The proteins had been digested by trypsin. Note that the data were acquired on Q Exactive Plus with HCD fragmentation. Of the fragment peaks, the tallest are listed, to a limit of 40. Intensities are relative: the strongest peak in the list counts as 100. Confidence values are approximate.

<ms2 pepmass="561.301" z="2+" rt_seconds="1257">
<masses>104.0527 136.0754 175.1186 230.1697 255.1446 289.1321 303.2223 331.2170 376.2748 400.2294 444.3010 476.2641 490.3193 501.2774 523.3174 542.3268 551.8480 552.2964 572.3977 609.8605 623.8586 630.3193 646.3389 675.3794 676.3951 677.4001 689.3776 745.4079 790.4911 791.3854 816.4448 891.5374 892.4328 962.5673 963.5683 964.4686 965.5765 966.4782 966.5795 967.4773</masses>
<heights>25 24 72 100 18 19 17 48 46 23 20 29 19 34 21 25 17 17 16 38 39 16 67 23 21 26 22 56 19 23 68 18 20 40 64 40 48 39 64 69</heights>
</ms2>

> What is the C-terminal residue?
Arginine, written R.

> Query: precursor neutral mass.
The calculation (m/z − 1.00728) × 2 returns 1120.587 Da.

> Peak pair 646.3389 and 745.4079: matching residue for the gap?
It works out to 99.0690, which fits valine (V) (residue mass 99.0684).

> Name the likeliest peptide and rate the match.
  (+229.16)-TWEVAMR - 99%

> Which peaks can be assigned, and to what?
{"104.0527": "imm(M)", "175.1186": "y1", "230.1697": "tag ion", "289.1321": "y2-NH3", "303.2223": "a1", "331.2170": "b1", "476.2641": "y4", "552.2964": "parent-H2O^2", "646.3389": "b3", "745.4079": "b4", "791.3854": "y6", "816.4448": "b5"}